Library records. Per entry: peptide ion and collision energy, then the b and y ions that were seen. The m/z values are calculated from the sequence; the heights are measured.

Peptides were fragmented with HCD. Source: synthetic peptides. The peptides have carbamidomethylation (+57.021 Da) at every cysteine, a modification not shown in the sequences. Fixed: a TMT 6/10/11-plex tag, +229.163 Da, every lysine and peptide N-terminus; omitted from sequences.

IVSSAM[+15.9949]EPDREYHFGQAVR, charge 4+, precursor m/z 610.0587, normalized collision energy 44
175.119	68	y1
274.187	7	y2
343.254	71	b1
345.224	15	y3
407.720	3	y7^2
442.323	47	b2
473.283	14	y4
529.355	39	b3
530.305	100	y5
616.387	58	b4
631.823	12	y10^2
666.345	5	b10^2
677.373	76	y6
687.424	44	b5
689.337	3	y11^2
730.866	10	b11^2
737.863	22	y12^2
802.384	3	y13^2
812.398	7	b12^2
814.432	14	y7
834.459	3	b6
963.502	2	b7
977.495	10	y8
1106.538	7	y9
1377.666	5	y11

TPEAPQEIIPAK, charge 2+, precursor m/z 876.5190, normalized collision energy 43
331.218	52	b1
376.276	43	y1
428.271	1	b2
447.313	8	y2
544.366	100	y3
557.313	43	b3
628.350	33	b4
657.450	16	y4
725.403	1	b5
770.534	2	y5
853.462	4	b6
899.576	2	y6
982.504	12	b7
1095.588	4	b8
1124.688	2	y8
1208.672	1	b9

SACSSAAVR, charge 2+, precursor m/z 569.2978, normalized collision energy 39
175.119	100	y1
317.202	19	b1
345.224	7	y3
388.239	14	b2
503.294	8	y5
548.270	16	b3
590.326	8	y6
722.334	21	b5
750.356	13	y7
793.371	41	b6
821.393	17	y8
864.408	63	b7
963.477	23	b8

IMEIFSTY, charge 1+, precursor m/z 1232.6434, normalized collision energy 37
343.254	31	b1
474.295	30	b2
603.337	100	b3
716.421	27	b4
863.490	11	b5
950.522	5	b6

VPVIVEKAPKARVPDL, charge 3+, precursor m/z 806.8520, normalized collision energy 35
329.239	100	b1
344.182	3	y3
426.291	2	b2
525.360	5	b3
562.853	4	y8^2
599.351	2	y5
612.410	6	b7^2
638.444	6	b4
647.929	6	b8^2
670.388	3	y6
737.512	3	b5
777.001	11	y10^2
841.522	3	y11^2
866.555	4	b6
875.084	1	b10^2
891.056	7	y12^2
947.598	5	y13^2
997.132	2	y14^2
1045.659	64	y15^2
1124.699	13	y8
1195.736	6	y9
1552.994	1	y10
1682.036	1	y11

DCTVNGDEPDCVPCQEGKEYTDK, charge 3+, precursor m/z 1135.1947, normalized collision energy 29
345.197	14	b1
376.276	50	y1
491.303	5	y2
505.228	5	b2
592.350	7	y3
606.275	11	b3
621.361	2	y6^2
649.871	22	y7^2
705.344	22	b4
714.393	6	y8^2
755.414	11	y4
778.422	4	y9^2
819.387	18	b5
858.437	3	y10^2
876.408	6	b6
884.456	10	y5
906.964	100	y11^2
956.498	11	y12^2
991.435	56	b7
1036.513	38	y13^2
1094.027	4	y14^2
1120.478	66	b8
1142.553	40	y15^2
1207.074	29	y16^2
1241.714	2	y6
1260.564	6	b18^2
1293.099	9	y18^2
1298.736	11	y7
1325.085	6	b19^2
1332.557	28	b10
1350.120	10	y19^2
1399.654	3	y20^2
1406.617	4	b20^2
1427.778	6	y8
1450.178	2	y21^2
1457.141	2	b21^2
1492.588	11	b11
1514.654	21	b22^2
1530.193	4	y22^2
1555.837	2	y9
1591.657	24	b12
1812.920	30	y11

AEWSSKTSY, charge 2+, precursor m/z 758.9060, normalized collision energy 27
301.207	46	b1
430.250	100	b2
574.329	58	b6^2
616.329	43	b3
624.853	93	b7^2
668.369	89	b8^2
703.361	23	b4
727.419	20	y4
790.393	16	b5
814.451	32	y5
901.483	62	y6
1087.562	95	y7
1216.605	85	y8

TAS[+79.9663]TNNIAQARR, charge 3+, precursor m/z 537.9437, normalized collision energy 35
175.119	100	y1
265.662	8	y4^2
301.180	26	y5^2
331.218	18	b1
357.722	20	y6^2
402.257	28	y3
414.744	24	y7^2
471.765	16	y8^2
522.289	72	y9^2
530.316	25	y4
601.353	67	y5
714.437	6	y6
719.356	9	b11^2
898.387	14	b6

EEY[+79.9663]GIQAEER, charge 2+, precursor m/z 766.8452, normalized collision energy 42
175.119	100	y1
304.162	49	y2
359.213	43	b1
433.204	11	y3
488.255	40	b2
504.241	20	y4
632.300	10	y5
731.285	18	b3
745.384	5	y6
788.307	55	b4
802.405	12	y7
901.391	27	b5
1029.449	15	b6
1045.435	6	y8
1100.486	5	b7
1174.478	3	y9
1229.529	3	b8
1358.571	6	b9

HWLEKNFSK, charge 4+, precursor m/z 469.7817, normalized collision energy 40
184.118	4	b1^2
277.158	23	b2^2
333.700	4	b3^2
367.229	100	b1
376.276	22	y1
384.903	4	b5^3
398.221	4	b4^2
463.308	44	y2
541.342	12	y5^2
553.308	31	b2
576.850	5	b5^2
605.863	14	y6^2
610.376	12	y3
633.872	5	b6^2
662.405	5	y7^2
666.393	5	b3
707.406	3	b7^2
724.419	8	y4
795.435	3	b4